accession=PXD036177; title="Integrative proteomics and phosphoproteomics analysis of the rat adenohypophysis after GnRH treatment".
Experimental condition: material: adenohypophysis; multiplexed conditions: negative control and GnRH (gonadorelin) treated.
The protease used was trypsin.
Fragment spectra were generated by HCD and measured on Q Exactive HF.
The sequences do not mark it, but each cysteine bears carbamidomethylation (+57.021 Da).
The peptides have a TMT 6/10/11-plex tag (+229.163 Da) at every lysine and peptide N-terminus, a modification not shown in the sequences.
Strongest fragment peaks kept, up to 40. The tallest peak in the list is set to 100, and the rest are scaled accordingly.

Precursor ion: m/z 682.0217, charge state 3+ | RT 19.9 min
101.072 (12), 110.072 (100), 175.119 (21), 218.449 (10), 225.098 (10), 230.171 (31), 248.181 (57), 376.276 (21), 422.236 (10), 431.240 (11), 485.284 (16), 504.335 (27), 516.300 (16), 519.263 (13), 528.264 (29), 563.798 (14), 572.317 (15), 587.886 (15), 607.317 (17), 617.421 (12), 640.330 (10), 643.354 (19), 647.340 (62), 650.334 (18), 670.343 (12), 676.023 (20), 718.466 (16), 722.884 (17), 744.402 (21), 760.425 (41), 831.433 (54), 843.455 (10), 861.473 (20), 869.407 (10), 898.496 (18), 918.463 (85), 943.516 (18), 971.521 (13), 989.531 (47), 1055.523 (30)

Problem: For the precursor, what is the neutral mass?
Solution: 2043.043 Da = 3 × (m/z − 1.00728).

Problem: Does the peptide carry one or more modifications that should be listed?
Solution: No, none.

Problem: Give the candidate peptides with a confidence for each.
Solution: TGAGMITQHSSTASPVNR (0.99)

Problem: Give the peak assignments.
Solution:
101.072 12 imm(Q)
110.072 100 imm(H)
175.119 21 y1
218.449 10 unassigned
225.098 10 internal HS
230.171 31 whole tag
248.181 57 unassigned
376.276 21 unassigned
422.236 10 unassigned
431.240 11 unassigned
485.284 16 y4
504.335 27 unassigned
516.300 16 b4
519.263 13 y10-H2O 2+
528.264 29 y10 2+
563.798 14 b9 2+
572.317 15 y5
587.886 15 unassigned
607.317 17 b10 2+
617.421 12 unassigned
640.330 10 unassigned
643.354 19 y6
647.340 62 b5
650.334 18 unassigned
670.343 12 unassigned
676.023 20 precursor-H2O 3+
718.466 16 unassigned
722.884 17 unassigned
744.402 21 y7
760.425 41 b6
831.433 54 y8
843.455 10 b7-H2O
861.473 20 b7
869.407 10 unassigned
898.496 18 unassigned
918.463 85 y9
943.516 18 unassigned
971.521 13 b8-H2O
989.531 47 b8
1055.523 30 y10

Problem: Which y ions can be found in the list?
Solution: y1, y4, y5, y6, y7, y8, y9 and y10.

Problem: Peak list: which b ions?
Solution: b4, b5, b6, b7, b8, b9 and b10.